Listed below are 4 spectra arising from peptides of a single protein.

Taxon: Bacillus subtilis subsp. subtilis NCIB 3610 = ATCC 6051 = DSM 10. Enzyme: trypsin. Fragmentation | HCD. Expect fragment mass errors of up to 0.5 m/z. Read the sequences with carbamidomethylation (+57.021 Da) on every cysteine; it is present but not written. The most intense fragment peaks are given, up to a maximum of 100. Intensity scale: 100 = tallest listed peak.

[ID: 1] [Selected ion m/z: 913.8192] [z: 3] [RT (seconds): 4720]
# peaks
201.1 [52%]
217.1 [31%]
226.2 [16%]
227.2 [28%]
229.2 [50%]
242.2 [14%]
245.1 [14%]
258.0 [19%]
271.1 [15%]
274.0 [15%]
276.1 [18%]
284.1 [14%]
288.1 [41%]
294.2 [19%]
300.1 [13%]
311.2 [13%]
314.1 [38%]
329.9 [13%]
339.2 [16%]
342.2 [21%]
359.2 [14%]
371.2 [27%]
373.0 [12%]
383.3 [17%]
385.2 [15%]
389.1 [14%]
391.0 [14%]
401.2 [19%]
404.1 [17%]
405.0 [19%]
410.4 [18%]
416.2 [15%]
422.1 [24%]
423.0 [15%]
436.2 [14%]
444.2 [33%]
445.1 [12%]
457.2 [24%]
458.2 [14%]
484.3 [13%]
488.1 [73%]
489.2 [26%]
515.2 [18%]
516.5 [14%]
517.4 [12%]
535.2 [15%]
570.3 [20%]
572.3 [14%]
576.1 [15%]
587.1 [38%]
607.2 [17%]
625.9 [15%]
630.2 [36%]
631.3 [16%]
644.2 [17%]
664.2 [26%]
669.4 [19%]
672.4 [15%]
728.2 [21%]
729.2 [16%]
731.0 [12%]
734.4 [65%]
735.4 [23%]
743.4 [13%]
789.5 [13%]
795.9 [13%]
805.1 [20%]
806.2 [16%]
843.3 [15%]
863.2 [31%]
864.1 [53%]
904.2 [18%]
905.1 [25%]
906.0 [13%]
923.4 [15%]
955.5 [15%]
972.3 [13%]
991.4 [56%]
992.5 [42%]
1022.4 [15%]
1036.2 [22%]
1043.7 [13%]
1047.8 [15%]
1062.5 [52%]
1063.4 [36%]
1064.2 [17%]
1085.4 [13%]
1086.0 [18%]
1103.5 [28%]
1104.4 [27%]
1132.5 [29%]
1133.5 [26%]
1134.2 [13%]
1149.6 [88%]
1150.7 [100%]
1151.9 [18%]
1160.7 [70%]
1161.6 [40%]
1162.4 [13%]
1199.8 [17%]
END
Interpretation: DLLDLVRDYGPFSVSAQEFVSILR, 99%
Marked peaks:
201.1 a2
229.2 b2
271.1 y2-NH3
288.1 y2
314.1 a3
342.2 b3
401.2 y3
457.2 b4
488.1 y4
489.2 y4+i
570.3 b5 or y5-NH3
587.1 y5
669.4 b6
734.4 y6
735.4 y6+i
795.9 b14^2
863.2 y7
923.4 b8-NH3
991.4 y8
992.5 y8+i
1036.2 y18^2
1062.5 y9
1063.4 y9+i
1103.5 b9
1132.5 y10-NH3 or a10
1149.6 y10
1199.8 y21^2

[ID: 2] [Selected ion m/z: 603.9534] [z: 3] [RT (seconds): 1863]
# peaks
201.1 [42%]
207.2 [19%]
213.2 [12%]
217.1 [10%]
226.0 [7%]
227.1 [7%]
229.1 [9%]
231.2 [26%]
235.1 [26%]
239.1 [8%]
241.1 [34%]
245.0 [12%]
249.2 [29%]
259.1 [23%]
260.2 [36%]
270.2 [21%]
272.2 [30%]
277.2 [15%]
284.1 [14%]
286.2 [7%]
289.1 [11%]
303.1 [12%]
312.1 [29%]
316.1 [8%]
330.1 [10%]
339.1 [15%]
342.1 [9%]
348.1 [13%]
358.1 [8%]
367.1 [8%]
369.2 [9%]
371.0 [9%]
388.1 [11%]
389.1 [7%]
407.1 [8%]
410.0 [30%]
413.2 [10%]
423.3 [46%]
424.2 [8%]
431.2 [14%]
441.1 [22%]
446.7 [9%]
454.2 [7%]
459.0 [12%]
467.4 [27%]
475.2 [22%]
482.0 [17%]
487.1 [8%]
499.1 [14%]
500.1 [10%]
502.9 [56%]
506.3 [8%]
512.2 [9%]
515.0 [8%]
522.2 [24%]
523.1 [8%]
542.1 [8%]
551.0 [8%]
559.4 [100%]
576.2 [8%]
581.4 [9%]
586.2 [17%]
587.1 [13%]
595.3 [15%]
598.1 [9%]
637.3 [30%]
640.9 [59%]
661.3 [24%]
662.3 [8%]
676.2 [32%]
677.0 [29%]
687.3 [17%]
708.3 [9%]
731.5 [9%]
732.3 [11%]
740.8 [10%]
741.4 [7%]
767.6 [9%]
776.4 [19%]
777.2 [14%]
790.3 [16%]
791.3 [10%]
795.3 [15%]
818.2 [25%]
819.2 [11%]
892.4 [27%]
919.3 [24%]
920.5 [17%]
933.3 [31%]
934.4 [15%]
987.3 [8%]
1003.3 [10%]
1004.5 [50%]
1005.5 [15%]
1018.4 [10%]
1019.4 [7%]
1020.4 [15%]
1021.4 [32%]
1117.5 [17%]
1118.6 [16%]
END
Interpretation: EEAEAYLADMQQQKR, 99%
Marked peaks:
241.1 b2-H2O
259.1 b2
286.2 y2-NH3
303.1 y2
312.1 b3-H2O or y7^3
330.1 b3
410.0 y6^2
413.2 y3-H2O
431.2 y3
441.1 b4-H2O
467.4 y7^2
502.9 y8^2
512.2 b5-H2O or y13-H2O^3
559.4 y4 or y9^2
598.1 precursor-H2O^3
640.9 y10^2
676.2 y11^2
687.3 y5
740.8 y12^2
776.4 y13^2
818.2 y6 or b14^2
933.3 y7
934.4 y7+i
1004.5 y8
1005.5 y8+i
1117.5 y9

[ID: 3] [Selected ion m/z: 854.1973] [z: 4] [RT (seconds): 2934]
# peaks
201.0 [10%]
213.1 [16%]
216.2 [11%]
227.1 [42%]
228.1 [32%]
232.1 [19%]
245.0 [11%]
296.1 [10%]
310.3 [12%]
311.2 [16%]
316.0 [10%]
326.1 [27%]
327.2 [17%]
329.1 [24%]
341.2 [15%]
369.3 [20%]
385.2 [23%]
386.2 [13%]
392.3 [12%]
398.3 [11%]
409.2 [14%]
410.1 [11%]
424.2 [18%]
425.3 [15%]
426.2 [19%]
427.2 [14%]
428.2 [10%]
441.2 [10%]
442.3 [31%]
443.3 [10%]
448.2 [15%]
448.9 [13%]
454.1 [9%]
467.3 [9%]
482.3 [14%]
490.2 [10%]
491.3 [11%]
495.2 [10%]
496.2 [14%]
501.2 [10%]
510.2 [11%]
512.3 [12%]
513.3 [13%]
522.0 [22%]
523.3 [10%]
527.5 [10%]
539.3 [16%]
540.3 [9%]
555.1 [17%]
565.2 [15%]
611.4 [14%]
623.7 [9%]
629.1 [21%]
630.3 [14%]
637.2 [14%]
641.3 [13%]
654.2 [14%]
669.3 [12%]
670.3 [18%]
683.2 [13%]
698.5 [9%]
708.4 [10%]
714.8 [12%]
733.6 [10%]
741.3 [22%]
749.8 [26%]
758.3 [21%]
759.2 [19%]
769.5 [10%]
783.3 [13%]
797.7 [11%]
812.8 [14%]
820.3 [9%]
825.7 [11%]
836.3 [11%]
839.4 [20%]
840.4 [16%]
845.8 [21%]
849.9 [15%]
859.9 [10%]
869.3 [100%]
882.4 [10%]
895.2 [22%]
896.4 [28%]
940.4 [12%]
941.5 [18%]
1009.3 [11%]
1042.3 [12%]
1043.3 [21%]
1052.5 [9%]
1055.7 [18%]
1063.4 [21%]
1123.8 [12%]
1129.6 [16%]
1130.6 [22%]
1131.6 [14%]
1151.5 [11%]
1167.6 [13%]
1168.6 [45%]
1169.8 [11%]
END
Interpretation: KVTNLLIVVSTHGEGEPPDNALSFHEFLHGR, 99%
Marked peaks:
232.1 y2
329.1 b3
369.3 y3
482.3 y4
629.1 y5
669.3 b6
758.3 y6
869.3 y15^2
895.2 y7
1123.8 y20^2
1129.6 y9
1168.6 b11
1169.8 b11+i

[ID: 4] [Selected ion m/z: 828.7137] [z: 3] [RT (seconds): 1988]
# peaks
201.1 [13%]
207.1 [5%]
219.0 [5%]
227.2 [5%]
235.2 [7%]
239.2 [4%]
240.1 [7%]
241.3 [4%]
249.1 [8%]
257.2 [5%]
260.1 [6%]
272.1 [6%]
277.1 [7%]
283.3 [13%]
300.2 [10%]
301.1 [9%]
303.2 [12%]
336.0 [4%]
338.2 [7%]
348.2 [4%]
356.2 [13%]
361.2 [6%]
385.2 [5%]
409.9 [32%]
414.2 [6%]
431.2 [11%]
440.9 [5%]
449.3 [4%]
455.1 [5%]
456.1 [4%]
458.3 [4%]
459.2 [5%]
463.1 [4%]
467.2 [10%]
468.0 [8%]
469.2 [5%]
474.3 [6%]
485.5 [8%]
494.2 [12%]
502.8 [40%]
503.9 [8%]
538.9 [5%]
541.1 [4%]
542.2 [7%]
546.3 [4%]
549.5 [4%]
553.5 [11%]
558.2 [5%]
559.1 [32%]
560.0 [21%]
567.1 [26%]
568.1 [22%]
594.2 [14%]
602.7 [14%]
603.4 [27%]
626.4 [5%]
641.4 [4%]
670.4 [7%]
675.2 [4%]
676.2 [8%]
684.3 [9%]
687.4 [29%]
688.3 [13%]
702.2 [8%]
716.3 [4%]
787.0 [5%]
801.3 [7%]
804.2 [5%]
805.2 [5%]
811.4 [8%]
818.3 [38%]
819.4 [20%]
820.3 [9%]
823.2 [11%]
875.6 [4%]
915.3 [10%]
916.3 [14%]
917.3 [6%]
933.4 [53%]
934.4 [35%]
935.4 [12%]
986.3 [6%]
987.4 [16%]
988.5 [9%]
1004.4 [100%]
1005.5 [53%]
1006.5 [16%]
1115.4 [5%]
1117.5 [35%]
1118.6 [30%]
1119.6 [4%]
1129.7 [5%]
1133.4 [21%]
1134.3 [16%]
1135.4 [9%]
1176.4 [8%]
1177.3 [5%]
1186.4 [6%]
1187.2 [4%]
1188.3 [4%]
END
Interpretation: EGNMSREEAEAYLADMQQQKR, 99%
Marked peaks:
303.2 y2
409.9 y6^2
431.2 y3
467.2 b8^2 or y7^2
502.8 b9^2 or y8^2
567.1 b10^2
594.2 b11-NH3^2 or b11-H2O^2
602.7 b11^2
675.2 b6
684.3 b12^2
687.4 y5
688.3 y5+i
801.3 y6-NH3
804.2 b7
818.3 y6
819.4 y6+i
915.3 b8-H2O or y7-H2O
916.3 y7-NH3 or b8-NH3
933.4 y7 or b8
987.4 b9-NH3 or y8-NH3
1004.4 y8
1005.5 y8+i
1115.4 b10-H2O
1117.5 y9
1118.6 y9+i
1133.4 b10
1134.3 b10+i

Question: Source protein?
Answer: Sulfite reductase [NADPH] flavoprotein alpha-component (cysJ, O32214).

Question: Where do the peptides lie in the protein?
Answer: KVTNLLIVVSTHGEGEPPDNALSFHEFLHGR (112-142), DLLDLVRDYGPFSVSAQEFVSILR (364-387), EGNMSREEAEAYLADMQQQKR (579-599), EEAEAYLADMQQQKR (585-599).

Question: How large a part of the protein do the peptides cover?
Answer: 76 of 605 amino acid residues (13%).